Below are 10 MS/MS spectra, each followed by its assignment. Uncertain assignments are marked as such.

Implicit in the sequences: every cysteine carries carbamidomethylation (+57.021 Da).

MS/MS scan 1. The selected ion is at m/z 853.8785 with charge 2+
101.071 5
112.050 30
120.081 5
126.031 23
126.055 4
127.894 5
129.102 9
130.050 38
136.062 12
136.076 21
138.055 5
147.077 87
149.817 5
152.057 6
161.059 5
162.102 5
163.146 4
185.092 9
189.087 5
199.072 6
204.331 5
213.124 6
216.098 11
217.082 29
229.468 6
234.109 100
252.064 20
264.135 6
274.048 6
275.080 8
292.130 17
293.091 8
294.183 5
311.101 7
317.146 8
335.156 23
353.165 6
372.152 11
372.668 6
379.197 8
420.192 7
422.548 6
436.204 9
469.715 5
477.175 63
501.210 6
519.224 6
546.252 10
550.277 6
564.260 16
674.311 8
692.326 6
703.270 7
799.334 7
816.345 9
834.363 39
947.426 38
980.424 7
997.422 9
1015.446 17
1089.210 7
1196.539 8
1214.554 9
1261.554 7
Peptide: SGTGSFDSIYQQTTSQ
Posterior probability: 0.90
Stretches of unproven order: S1-Y10
Assignments:
| m/z | ion |
|---|---|
| 101.071 | Q immonium |
| 120.081 | F immonium |
| 130.050 | y1-NH3 |
| 136.076 | Y immonium |
| 147.077 | y1 |
| 189.087 | TS internal |
| 216.098 | y2-H2O |
| 217.082 | y2-NH3 |
| 234.109 | y2 |
| 264.135 | YQ-CO internal |
| 292.130 | YQ internal |
| 317.146 | y3-H2O |
| 335.156 | y3 |
| 372.152 | b5-H2O |
| 436.204 | y4 |
| 519.224 | b6-H2O |
| 546.252 | y5-H2O |
| 564.260 | y5 |
| 674.311 | y6-H2O |
| 692.326 | y6 |
| 834.363 | b9-H2O |
| 997.422 | b10-H2O |
| 1015.446 | b10 |

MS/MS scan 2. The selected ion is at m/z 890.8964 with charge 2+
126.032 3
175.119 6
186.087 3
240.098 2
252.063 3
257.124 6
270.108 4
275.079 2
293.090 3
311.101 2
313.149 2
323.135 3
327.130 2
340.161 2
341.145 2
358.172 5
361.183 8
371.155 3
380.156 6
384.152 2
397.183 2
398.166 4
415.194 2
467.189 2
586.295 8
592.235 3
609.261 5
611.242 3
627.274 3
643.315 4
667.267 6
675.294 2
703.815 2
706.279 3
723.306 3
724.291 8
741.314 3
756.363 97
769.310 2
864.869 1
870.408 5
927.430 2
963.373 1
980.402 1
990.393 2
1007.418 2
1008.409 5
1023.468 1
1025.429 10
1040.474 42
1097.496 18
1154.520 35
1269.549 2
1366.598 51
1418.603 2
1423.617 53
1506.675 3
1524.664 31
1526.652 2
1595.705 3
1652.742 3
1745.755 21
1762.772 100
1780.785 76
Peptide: QGATGPDGGP[Oxidation]GNP[Oxidation]GPQGER
Posterior probability: 0.90
Stretches of unproven order: Q1-G2, P15-Q16, G17-E18
Assignments:
| m/z | ion |
|---|---|
| 175.119 | y1 |
| 186.087 | b2 |
| 240.098 | b3-NH3 |
| 257.124 | b3 |
| 270.108 | GPD internal |
| 327.130 | GPDG internal |
| 340.161 | b4-H2O |
| 341.145 | b4-NH3 |
| 358.172 | b4 |
| 361.183 | y3 |
| 371.155 | TGPD internal |
| 397.183 | b5-H2O |
| 398.166 | b5-NH3 |
| 415.194 | b5 |
| 586.295 | y5 |
| 609.261 | b7-H2O |
| 627.274 | b7 |
| 643.315 | y6 |
| 667.267 | b8-NH3 |
| 675.294 | y14-NH3++ |
| 723.306 | b9-H2O |
| 724.291 | b9-NH3 |
| 741.314 | b9 |
| 756.363 | y7 |
| 870.408 | y8 |
| 927.430 | y9 |
| 1007.418 | b12-H2O |
| 1008.409 | b12-NH3 |
| 1025.429 | b12 |
| 1040.474 | y10 |
| 1097.496 | y11 |
| 1154.520 | y12 |
| 1269.549 | y13 |
| 1366.598 | y14 |
| 1423.617 | y15 |
| 1524.664 | y16 |
| 1595.705 | y17 |
| 1780.785 | precursor |

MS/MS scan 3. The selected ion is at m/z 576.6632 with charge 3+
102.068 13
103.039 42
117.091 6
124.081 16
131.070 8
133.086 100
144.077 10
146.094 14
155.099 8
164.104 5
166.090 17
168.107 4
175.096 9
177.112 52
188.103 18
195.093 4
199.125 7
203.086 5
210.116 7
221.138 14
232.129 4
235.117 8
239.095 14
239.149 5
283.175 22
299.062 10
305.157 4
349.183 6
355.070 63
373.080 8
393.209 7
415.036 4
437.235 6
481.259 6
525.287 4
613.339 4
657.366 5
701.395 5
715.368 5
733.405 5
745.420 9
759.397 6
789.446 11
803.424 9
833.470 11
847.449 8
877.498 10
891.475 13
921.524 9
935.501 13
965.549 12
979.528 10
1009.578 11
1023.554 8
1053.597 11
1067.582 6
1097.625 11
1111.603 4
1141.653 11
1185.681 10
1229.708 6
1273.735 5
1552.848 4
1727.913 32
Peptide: not identified

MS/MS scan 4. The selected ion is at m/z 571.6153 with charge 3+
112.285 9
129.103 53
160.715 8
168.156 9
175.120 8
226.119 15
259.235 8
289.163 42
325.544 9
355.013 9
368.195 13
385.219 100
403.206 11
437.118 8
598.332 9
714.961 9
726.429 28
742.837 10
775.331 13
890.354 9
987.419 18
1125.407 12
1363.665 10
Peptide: RLDVNKPDQENN[Deamidated]NR
Posterior probability: 0.55
Competing matches: RLDVNKPDQEN[Deamidated]NNR [0.25]; RLDVNKPDQ[Deamidated]ENNNR [0.15]
The doubt is over which residue is modified.
Assignments (top candidate):
| m/z | ion |
|---|---|
| 175.120 | y1 |
| 289.163 | y2 |
| 368.195 | b3-NH3 |
| 385.219 | b3 |
| 598.332 | b5 |
| 726.429 | b6 |
| 775.331 | y6 |
| 890.354 | y7 |
| 987.419 | y8 |

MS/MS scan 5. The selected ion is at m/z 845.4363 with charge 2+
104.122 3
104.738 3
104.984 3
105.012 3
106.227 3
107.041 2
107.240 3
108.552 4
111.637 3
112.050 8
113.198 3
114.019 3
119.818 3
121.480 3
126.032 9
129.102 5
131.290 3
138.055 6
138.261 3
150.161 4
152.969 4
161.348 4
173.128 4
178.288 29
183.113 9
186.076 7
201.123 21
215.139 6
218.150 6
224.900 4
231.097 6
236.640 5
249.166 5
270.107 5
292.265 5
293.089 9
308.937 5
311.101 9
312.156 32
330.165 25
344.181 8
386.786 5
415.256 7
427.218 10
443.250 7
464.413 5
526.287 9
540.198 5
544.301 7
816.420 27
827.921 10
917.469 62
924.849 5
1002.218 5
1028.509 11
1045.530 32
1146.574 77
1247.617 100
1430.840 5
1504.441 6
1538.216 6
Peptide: VTELTTQTNNLQQ[Deamidated]AK
Posterior probability: 0.25
Competing matches: VTELTTQTNN[Deamidated]LQQAK [0.25]; VTELTTQTNNLQ[Deamidated]QAK [0.25]; VTELTTQTN[Deamidated]NLQQAK [0.20]
The doubt is over which residue is modified.
Assignments (top candidate):
| m/z | ion |
|---|---|
| 129.102 | y1-H2O |
| 173.128 | a2 |
| 183.113 | b2-H2O |
| 201.123 | b2 |
| 215.139 | LT internal |
| 218.150 | y2 |
| 231.097 | TE internal |
| 312.156 | b3-H2O |
| 330.165 | b3 |
| 344.181 | TEL internal |
| 415.256 | a4 |
| 443.250 | b4 |
| 526.287 | b5-H2O |
| 544.301 | b5 |
| 816.420 | y7 |
| 917.469 | y8 |
| 1028.509 | y9-NH3 |
| 1045.530 | y9 |
| 1146.574 | y10 |
| 1247.617 | y11 |

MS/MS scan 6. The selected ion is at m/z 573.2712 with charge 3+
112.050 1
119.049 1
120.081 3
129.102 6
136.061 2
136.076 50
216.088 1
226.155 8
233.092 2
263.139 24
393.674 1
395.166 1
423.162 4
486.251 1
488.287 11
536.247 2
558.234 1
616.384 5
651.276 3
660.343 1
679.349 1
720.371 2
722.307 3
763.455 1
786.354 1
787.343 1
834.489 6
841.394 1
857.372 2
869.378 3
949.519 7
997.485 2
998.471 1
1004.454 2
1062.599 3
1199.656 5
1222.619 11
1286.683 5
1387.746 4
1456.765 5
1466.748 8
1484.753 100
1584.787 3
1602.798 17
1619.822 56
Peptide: YS[Phospho]TSHLDAFKPKPF
Posterior probability: 0.85
Competing matches: YSTS[Phospho]HLDAFKPKPF [0.05]
The doubt is over which residue is modified.
Stretches of unproven order: Y1-S2, P11-K12, P13-F14
Assignments (top candidate):
| m/z | ion |
|---|---|
| 120.081 | F immonium |
| 136.076 | Y immonium |
| 233.092 | b2-H3PO4 |
| 263.139 | y2 |
| 393.674 | b7-H3PO4++ |
| 488.287 | y4 |
| 558.234 | b5-H3PO4 |
| 616.384 | y5 |
| 679.349 | b12-H3PO4++ |
| 763.455 | y6 |
| 786.354 | b7-H3PO4 |
| 834.489 | y7 |
| 857.372 | b8-H3PO4 |
| 949.519 | y8 |
| 1004.454 | b9-H3PO4 |
| 1062.599 | y9 |
| 1199.656 | y10 |
| 1286.683 | y11 |
| 1387.746 | y12 |
| 1456.765 | y13-H3PO4 |

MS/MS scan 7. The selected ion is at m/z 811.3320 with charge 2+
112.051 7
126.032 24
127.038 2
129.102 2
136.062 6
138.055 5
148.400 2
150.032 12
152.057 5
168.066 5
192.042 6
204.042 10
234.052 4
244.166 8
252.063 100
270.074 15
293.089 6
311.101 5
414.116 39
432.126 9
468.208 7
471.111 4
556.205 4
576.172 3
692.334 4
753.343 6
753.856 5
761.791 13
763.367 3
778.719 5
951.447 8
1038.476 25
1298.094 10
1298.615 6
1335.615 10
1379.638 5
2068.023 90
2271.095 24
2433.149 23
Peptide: TSS[Phospho]DISSTASETMPK
Posterior probability: 0.55
Competing matches: TS[Phospho]SDISSTASETMPK [0.20]; T[Phospho]SSDISSTASETMPK [0.15]
The doubt is over which residue is modified.
Assignments (top candidate):
| m/z | ion |
|---|---|
| 129.102 | y1-H2O |
| 244.166 | y2 |
| 471.111 | b4 |
| 692.334 | y6 |
| 763.367 | y7 |
| 951.447 | y9 |
| 1038.476 | y10 |
| 1335.615 | y13-H3PO4 |

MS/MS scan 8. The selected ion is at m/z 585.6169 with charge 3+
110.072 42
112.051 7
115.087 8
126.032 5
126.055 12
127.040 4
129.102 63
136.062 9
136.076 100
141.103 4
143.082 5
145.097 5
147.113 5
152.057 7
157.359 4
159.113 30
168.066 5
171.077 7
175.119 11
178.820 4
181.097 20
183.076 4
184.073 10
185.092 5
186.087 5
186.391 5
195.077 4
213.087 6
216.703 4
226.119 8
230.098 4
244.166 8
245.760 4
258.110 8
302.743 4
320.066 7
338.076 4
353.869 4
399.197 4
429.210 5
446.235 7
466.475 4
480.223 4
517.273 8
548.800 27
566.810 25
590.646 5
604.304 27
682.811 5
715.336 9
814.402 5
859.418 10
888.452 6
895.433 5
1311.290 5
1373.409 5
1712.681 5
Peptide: KNSDLETAYQSANNAK picked at isotope +1
Posterior probability: 0.90
Stretches of unproven order: K1-A8, Y9-Q10, N13-A15
Assignments:
| m/z | ion |
|---|---|
| 129.102 | y1-H2O |
| 136.076 | Y immonium |
| 147.113 | y1 |
| 226.119 | b2-NH3 |
| 429.210 | y4-NH3 |
| 446.235 | y4 |
| 517.273 | y5 |
| 604.304 | y6 |
| 715.336 | y7-NH3 |
| 859.418 | b8 |
| 895.433 | y8 |

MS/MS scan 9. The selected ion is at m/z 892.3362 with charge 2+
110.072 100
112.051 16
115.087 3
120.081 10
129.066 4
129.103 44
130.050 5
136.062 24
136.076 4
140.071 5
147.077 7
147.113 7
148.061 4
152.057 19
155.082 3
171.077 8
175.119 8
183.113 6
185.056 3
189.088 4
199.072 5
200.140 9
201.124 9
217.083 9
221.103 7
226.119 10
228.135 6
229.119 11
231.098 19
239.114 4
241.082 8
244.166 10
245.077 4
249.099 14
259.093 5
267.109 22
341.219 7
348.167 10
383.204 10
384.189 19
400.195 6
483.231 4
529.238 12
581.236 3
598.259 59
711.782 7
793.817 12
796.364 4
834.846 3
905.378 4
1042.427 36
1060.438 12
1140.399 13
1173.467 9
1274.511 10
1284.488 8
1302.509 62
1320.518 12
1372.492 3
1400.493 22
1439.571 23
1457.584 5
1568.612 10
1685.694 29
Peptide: DAGRESPT[Phospho]MDMEHQ[Deamidated]V
Posterior probability: 0.70
Competing matches: DAGRES[Phospho]PTMDMEHQV picked at isotope +1 [0.20]
Assignments (top candidate):
| m/z | ion |
|---|---|
| 110.072 | H immonium |
| 129.066 | AG internal |
| 189.088 | ES-CO internal |
| 199.072 | ES-H2O internal |
| 217.083 | ES internal |
| 229.119 | y2-H2O |
| 239.114 | EH-CO internal |
| 249.099 | EH-H2O internal |
| 267.109 | EH internal |
| 384.189 | y3 |
| 400.195 | b4 |
| 529.238 | b5 |
| 598.259 | b6-H2O |
| 796.364 | b8-H3PO4 |
| 1042.427 | b10-H3PO4 |
| 1140.399 | b10 |
| 1173.467 | b11-H3PO4 |
| 1302.509 | b12-H3PO4 |
| 1372.492 | a12 |
| 1400.493 | b12 |
| 1439.571 | b13-H3PO4 |
| 1568.612 | b14-H3PO4 |

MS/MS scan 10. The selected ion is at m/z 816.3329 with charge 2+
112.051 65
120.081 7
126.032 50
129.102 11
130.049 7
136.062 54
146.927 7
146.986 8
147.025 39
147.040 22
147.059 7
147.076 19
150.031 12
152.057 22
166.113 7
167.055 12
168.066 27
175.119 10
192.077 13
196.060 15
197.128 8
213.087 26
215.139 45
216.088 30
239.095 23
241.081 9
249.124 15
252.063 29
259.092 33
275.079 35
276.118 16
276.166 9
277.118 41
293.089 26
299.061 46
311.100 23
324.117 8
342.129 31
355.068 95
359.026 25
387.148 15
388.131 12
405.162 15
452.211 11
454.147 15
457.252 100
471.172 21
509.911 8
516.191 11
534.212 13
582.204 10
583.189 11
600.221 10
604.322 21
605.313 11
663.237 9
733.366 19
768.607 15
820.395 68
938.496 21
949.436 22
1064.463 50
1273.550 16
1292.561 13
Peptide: EISS[Phospho]ADESEFPNAR
Posterior probability: 0.55
Competing matches: EIS[Phospho]SADESEFPNAR [0.45]
The doubt is over which residue is modified.
Assignments (top candidate):
| m/z | ion |
|---|---|
| 120.081 | F immonium |
| 175.119 | y1 |
| 215.139 | a2 |
| 457.252 | y4 |
| 604.322 | y5 |
| 733.366 | y6 |
| 820.395 | y7 |
| 949.436 | y8 |
| 1064.463 | y9 |

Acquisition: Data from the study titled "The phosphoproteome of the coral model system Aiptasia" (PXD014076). Source species: Exaiptasia diaphana. For digestion, trypsin was used. Where isotope peaks gave a fragment's charge, it was converted to its singly charged m/z.